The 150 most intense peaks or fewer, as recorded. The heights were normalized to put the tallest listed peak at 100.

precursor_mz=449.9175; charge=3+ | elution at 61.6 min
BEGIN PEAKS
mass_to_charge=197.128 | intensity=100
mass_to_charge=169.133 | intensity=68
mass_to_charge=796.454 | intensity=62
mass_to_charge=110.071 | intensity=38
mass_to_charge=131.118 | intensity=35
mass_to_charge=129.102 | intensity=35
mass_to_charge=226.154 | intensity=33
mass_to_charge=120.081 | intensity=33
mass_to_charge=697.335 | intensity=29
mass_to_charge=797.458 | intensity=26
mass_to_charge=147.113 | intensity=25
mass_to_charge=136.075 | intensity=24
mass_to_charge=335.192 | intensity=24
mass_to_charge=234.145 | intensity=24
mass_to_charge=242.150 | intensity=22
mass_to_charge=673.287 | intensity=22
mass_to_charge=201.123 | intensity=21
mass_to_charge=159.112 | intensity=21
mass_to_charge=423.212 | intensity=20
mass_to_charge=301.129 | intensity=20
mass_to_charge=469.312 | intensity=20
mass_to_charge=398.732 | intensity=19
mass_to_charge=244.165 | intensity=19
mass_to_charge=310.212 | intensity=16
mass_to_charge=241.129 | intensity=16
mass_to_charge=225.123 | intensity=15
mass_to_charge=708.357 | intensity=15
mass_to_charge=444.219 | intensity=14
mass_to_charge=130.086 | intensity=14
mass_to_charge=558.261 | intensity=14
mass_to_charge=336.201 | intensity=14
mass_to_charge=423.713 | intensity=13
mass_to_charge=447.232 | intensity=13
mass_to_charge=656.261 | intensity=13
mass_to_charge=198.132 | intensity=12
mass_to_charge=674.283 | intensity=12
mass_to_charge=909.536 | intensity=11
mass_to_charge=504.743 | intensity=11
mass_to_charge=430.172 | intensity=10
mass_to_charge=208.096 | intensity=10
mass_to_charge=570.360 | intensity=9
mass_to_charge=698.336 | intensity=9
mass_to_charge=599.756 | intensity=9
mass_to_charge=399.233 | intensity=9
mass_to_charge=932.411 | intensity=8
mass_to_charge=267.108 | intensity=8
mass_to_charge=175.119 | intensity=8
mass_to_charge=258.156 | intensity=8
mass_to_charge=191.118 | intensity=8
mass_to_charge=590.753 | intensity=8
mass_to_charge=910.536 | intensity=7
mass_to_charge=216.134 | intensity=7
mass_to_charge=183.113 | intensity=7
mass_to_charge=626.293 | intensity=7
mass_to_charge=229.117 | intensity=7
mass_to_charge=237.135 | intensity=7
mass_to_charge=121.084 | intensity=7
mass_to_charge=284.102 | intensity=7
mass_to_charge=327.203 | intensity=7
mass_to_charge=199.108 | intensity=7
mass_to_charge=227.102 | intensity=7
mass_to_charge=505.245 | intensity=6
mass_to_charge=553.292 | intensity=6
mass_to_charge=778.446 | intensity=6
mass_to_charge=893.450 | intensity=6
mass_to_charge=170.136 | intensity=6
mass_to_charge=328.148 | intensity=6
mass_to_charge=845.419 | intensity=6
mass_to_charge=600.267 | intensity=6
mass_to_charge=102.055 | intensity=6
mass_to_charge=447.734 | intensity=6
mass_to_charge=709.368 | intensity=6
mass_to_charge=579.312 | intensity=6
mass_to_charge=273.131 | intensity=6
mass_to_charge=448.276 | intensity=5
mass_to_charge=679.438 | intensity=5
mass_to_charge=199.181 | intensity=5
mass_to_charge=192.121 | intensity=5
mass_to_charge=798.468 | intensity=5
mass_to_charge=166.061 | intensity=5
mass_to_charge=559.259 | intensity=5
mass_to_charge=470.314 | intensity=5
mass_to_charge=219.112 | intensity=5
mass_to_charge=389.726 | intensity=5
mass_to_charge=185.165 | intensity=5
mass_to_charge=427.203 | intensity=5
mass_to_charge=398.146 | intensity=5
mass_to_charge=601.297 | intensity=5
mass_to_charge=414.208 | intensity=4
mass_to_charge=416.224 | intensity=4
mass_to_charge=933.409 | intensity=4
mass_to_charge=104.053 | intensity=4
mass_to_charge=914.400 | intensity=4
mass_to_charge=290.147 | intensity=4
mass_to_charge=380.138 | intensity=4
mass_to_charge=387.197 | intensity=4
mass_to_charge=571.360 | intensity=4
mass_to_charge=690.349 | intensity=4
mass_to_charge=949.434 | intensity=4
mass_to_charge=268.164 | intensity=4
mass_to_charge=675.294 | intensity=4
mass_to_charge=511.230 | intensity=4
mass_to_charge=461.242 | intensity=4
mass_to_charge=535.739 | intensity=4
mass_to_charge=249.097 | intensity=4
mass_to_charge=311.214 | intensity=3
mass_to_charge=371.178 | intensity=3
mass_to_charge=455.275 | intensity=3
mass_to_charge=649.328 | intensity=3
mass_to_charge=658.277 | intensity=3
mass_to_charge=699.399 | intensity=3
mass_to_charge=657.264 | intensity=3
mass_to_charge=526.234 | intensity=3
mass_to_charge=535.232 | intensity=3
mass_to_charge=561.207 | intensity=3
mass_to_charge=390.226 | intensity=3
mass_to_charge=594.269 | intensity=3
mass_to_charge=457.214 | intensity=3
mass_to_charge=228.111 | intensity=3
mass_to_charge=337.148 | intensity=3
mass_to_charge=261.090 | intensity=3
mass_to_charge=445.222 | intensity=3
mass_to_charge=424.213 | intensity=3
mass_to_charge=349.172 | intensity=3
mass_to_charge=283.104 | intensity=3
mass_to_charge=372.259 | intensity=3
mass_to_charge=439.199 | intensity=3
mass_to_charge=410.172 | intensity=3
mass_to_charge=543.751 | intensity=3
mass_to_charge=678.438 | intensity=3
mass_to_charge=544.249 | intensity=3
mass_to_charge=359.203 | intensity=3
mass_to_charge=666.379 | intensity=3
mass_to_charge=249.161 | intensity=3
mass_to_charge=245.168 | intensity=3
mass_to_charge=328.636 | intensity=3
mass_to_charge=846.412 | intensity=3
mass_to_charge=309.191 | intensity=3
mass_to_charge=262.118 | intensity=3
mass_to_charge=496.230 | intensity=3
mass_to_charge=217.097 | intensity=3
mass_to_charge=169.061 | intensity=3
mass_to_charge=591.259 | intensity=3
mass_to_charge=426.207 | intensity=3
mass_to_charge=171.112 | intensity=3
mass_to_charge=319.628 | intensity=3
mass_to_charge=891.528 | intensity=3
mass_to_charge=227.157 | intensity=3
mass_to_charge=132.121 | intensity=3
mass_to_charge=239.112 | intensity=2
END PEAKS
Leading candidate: EVIIPVAAQHDR
Probability correct: 90%
Modifications: none; Formula: C59H98N18O18; Precursor error: +0.0 ppm; Order not fixed by the main ion series: E1-V2, P5-V6, A8-Q9
Interpreted peaks: {"102.055": "a1", "110.071": "imm. H", "175.119": "y1", "201.123": "a2", "229.117": "b2", "290.147": "y2", "349.172": "y6 2+", "410.172": "y3-NH3", "427.203": "y3", "447.232": "y8 2+", "447.734": "y8 2+ isotope", "626.293": "y5", "697.335": "y6", "698.336": "y6 isotope", "893.450": "y8"}
Probably mixed in: TREGNDLYHEMITSK, charge 4, m/z 449.22; its peaks: y1 147.113, y2 234.145, b2 258.156, y3 335.192, b3 387.197, b4 444.219, y4 448.276, b5 558.261, y5 579.312, b6 673.287, y6 708.357, y7 845.419, b8 949.434

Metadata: Sample source (organism): Dreissena rostriformis bugensis. Conditions of this sample: material: digestive gland. Digestion was done with trypsin. Spectrometer: Q Exactive HF-X.